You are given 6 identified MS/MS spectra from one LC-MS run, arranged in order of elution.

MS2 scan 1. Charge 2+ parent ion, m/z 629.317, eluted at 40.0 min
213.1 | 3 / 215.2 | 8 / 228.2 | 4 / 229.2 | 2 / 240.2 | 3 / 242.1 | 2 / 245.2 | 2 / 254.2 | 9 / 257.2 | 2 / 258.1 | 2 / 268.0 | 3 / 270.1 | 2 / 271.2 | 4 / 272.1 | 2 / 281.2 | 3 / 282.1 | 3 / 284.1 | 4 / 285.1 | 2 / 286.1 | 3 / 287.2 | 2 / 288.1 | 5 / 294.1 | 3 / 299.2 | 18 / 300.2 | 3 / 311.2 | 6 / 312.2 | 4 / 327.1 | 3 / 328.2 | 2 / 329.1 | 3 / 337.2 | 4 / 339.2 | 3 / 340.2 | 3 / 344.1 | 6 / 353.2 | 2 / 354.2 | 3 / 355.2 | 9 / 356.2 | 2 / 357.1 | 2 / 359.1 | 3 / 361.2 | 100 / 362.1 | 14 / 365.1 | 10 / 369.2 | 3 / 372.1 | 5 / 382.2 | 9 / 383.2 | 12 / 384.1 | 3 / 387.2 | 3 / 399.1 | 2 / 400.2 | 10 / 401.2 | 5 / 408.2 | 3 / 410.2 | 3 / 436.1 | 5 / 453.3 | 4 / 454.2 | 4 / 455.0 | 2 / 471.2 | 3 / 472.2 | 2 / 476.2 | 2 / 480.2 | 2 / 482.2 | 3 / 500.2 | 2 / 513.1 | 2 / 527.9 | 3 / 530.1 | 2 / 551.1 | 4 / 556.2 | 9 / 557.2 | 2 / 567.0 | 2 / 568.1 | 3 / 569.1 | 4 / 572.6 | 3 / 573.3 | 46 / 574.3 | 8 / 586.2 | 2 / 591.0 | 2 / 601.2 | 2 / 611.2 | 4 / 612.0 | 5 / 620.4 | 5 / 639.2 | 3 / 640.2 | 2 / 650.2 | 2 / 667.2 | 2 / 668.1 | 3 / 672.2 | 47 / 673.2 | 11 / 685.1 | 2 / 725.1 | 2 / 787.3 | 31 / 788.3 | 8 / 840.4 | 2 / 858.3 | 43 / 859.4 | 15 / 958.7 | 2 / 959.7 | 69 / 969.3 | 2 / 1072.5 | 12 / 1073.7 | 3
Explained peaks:
  361.2 y2+ +WR
  476.2 y3+ +D
  573.3 y4+ +P
  672.2 y5+ +V
  787.3 y6+ +D
  858.3 y7+ +A
  1072.5 y9+ +LT
  299.2 b3+ +ANL
  400.2 b4+ +T
  471.2 b5+ +A
  556.2 y4-NH3+
  281.2 b3-H2O+
  282.1 b3-NH3+
  382.2 b4-H2O+
  383.2 b4-NH3+
  453.3 b5-H2O+
  271.2 a3+
  372.1 a4+
  362.1 y2+ isotope
  384.1 b4-NH3+ isotope
  557.2 y4-NH3+ isotope
  574.3 y4+ isotope
  673.2 y5+ isotope
  788.3 y6+ isotope
  859.4 y7+ isotope
  1073.7 y9+ isotope
First choice: ANLTADVPDWR (99%)

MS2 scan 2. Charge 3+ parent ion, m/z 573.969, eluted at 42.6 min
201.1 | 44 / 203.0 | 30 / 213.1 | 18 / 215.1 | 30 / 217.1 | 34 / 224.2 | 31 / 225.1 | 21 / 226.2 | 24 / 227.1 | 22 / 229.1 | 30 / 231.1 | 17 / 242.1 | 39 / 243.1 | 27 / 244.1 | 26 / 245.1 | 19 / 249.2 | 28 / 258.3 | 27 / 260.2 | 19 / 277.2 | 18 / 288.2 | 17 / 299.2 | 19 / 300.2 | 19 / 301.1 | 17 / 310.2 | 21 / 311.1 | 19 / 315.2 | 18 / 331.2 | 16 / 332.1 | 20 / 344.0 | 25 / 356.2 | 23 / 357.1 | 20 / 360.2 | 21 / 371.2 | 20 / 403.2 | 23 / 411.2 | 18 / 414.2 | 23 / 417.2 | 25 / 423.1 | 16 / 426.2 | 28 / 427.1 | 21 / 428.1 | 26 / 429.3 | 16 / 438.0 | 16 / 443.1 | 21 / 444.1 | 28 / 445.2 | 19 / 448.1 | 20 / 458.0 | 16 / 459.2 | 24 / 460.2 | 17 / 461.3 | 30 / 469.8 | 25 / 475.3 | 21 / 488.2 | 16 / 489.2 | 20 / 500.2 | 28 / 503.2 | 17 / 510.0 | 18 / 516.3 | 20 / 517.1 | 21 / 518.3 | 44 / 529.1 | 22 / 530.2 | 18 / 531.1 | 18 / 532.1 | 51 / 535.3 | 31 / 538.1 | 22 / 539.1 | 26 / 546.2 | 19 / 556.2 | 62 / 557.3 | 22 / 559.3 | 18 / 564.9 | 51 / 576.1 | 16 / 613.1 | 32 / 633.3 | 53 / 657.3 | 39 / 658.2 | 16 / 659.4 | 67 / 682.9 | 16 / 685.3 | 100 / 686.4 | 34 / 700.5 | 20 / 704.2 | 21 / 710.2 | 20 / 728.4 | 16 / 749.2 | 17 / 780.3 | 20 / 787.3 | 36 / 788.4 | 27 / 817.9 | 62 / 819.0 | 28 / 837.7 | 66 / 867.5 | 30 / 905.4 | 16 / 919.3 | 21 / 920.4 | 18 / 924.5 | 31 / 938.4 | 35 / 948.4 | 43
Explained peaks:
  403.2 y3+ +LDR
  532.1 y4+ +E
  633.3 y5+ +T
  780.3 y6+ +F
  938.4 y8+ +TG
  469.8 y8++
  518.3 y9++ +P
  710.2 y13++
  414.2 b4+
  685.3 b7+ +TGI
  659.4 b13++
  686.4 b7+ isotope
First choice: KGDITGIPTGFTELDR (99%)

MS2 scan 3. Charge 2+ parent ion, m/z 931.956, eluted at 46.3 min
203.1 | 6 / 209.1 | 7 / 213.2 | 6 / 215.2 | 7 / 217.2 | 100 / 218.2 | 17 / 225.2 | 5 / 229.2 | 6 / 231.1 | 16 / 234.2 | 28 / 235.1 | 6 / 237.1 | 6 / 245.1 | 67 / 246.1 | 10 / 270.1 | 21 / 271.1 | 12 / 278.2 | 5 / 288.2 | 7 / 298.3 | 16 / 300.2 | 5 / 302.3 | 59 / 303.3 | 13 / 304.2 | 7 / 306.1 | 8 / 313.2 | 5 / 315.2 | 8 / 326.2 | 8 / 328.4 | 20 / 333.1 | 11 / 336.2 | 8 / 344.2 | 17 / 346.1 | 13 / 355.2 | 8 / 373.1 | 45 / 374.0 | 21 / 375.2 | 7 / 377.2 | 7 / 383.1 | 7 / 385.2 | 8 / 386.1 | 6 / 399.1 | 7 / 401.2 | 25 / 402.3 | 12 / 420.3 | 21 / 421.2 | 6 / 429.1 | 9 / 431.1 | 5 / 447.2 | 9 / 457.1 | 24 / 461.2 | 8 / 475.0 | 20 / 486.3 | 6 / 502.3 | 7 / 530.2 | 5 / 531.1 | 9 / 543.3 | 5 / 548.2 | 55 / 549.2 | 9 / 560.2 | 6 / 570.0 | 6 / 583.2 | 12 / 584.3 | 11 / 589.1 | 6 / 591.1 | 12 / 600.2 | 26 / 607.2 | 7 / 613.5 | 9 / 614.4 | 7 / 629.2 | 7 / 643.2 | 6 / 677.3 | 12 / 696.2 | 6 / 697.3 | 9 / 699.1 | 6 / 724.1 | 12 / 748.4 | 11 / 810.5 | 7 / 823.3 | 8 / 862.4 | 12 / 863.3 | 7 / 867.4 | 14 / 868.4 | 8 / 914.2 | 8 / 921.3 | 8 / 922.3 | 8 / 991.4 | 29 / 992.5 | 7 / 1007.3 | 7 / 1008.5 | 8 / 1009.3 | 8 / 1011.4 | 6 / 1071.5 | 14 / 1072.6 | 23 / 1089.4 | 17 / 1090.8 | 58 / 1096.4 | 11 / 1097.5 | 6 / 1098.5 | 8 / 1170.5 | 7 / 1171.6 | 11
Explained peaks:
  234.2 y2+ +SK
  333.1 y3+ +V
  420.3 y4+ +S
  583.2 y5+ +Y
  696.2 y6+ +L
  810.5 y7+ +N
  867.4 y8+ +G
  1071.5 y10+ +GM[Oxidation]
  245.1 b2+ +MI
  302.3 b3+ +G
  401.2 b4+ +V
  629.2 b6+ +ID
  315.2 y3-H2O+
  383.1 b4-H2O+
  217.2 a2+
  373.1 a4+
  486.3 a5+
  421.2 y4+ isotope
  868.4 y8+ isotope
First choice: MIGVIDYGM[Oxidation]GNLYSVSK (99%)

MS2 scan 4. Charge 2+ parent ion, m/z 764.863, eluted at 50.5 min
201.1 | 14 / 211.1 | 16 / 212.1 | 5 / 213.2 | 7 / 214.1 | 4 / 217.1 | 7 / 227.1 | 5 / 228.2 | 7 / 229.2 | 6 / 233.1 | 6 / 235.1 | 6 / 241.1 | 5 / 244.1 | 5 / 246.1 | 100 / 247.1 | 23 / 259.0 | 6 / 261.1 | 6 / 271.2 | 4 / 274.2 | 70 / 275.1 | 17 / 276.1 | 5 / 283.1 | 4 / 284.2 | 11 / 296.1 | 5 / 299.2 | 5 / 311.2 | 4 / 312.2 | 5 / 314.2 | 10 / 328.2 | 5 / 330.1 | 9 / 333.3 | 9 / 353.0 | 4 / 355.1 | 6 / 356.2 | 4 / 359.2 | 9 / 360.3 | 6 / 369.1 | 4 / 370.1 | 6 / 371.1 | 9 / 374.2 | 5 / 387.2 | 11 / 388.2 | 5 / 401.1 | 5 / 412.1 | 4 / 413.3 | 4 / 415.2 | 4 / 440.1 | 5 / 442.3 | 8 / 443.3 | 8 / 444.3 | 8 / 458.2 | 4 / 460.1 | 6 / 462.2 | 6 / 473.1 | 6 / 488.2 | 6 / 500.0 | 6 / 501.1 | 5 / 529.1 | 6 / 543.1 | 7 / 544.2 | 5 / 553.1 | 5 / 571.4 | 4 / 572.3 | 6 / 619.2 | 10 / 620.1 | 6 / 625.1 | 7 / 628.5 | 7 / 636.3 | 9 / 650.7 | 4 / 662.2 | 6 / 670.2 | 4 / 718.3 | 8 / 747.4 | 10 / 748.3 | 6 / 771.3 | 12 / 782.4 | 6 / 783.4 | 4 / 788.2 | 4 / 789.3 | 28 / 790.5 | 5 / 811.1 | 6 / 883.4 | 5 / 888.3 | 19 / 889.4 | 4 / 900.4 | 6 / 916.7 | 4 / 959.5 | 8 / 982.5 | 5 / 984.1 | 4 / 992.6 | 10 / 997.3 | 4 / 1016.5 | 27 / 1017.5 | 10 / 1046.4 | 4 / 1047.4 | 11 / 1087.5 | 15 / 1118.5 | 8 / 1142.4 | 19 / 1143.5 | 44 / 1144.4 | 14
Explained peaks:
  333.3 y2+ +WK
  462.2 y3+ +E
  1142.4 y9+
  274.2 b2+ +C[Carbamidomethyl]I
  387.2 b3+ +I
  670.2 b6+ +PAD
  444.3 y3-H2O+
  369.1 b3-H2O+
  246.1 a2+
  359.2 a3+
First choice: C[Carbamidomethyl]IIPADSFYEWK (98%)

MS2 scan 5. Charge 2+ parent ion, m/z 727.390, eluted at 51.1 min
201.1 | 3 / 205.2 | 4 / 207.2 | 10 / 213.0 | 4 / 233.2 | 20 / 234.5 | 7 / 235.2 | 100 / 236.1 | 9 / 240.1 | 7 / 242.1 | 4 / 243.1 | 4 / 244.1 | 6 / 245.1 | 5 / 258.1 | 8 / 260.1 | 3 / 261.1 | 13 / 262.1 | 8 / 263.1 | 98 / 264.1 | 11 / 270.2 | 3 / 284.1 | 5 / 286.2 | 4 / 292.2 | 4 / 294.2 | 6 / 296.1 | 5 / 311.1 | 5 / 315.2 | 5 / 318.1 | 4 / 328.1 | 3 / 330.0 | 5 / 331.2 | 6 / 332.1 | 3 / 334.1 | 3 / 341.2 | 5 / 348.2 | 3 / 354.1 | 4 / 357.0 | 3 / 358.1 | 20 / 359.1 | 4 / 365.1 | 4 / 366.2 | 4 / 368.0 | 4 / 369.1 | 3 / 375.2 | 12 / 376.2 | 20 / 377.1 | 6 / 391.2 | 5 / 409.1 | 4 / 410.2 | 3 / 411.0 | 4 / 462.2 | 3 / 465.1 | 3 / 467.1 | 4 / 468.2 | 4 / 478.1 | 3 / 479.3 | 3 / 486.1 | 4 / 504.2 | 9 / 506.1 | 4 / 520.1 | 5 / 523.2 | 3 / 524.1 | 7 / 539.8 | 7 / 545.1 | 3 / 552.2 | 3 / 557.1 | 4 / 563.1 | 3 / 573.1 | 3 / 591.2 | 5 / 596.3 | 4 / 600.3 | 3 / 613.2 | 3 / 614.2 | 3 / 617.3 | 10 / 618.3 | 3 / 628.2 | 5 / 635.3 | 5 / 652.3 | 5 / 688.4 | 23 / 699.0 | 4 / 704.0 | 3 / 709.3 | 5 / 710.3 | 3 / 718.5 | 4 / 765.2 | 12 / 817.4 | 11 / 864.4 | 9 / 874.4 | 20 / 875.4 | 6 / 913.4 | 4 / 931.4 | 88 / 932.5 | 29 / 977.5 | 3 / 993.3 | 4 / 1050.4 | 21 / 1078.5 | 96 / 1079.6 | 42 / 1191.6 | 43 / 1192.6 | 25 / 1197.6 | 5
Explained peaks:
  262.1 y2+ +SR
  375.2 y3+ +L
  504.2 y4+ +E
  617.3 y5+ +L
  688.4 y6+ +A
  817.4 y7+ +E
  874.4 y8+ +G
  931.4 y9+ +G
  1078.5 y10+ +F
  1191.6 y11+ +I
  263.1 b2+ +YV
  376.2 b3+ +I
  523.2 b4+ +F
  1192.6 b11+
  244.1 y2-H2O+
  600.3 y5-NH3+
  913.4 y9-H2O+
  235.2 a2+
  348.2 a3+
  358.1 b3-H2O+ or y3-NH3+
  377.1 b3+ isotope
  618.3 y5+ isotope
  875.4 y8+ isotope
  932.5 y9+ isotope
First choice: YVIFGGEALELSR (99%)

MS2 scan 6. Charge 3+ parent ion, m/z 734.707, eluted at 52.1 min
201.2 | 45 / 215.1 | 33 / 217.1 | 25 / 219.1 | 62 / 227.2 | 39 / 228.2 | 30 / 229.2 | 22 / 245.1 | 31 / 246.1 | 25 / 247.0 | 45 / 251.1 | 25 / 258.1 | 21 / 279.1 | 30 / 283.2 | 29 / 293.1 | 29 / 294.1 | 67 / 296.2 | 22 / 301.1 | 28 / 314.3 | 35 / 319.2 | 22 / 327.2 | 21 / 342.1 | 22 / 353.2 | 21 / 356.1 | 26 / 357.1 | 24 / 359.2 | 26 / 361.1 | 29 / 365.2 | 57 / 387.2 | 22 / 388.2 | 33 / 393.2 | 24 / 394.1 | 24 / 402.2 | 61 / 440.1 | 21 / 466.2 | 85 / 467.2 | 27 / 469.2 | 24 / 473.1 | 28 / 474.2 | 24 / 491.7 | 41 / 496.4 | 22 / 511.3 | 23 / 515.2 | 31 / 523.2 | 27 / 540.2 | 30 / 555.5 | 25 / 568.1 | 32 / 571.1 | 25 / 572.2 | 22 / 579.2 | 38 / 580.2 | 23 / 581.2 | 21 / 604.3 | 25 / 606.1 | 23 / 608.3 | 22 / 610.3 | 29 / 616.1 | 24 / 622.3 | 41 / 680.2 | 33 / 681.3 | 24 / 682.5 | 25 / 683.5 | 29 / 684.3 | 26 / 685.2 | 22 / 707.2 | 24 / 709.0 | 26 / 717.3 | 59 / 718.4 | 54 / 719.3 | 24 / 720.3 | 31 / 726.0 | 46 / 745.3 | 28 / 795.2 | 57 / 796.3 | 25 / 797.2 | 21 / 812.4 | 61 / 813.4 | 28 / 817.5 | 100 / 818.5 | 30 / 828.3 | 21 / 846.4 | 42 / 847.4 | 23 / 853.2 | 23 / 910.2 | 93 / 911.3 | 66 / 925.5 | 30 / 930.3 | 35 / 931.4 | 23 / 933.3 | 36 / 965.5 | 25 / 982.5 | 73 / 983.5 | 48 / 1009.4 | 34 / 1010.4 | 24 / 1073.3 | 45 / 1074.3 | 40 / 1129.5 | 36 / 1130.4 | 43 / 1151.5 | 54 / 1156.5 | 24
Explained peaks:
  294.1 y2+ +M[Oxidation]K
  365.2 y3+ +A
  466.2 y4+ +T
  579.2 y5+ +I
  680.2 y6+ +T
  795.2 y7+ +D
  910.2 y8+ +D
  1073.3 y9+ +Y
  356.1 b3+ +KLN
  469.2 b4+ +L
  568.1 b5+ +V
  683.5 b6+ +D
  925.5 b8+ +EL
  982.5 b9+ +G
  491.7 b9++
  1129.5 b10+ +F
  812.4 b7+ or b14++
  467.2 y4+ isotope
  796.3 y7+ isotope
  911.3 y8+ isotope
  983.5 b9+ isotope
First choice: KLNLVDELGFYDDTITAM[Oxidation]K (99%)

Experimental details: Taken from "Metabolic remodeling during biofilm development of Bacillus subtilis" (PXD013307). Sample from Bacillus subtilis subsp. subtilis NCIB 3610 = ATCC 6051 = DSM 10. Protease for the digest: trypsin. Peptides were fragmented with HCD. Fragment masses are of low resolution, good to about 0.5 m/z.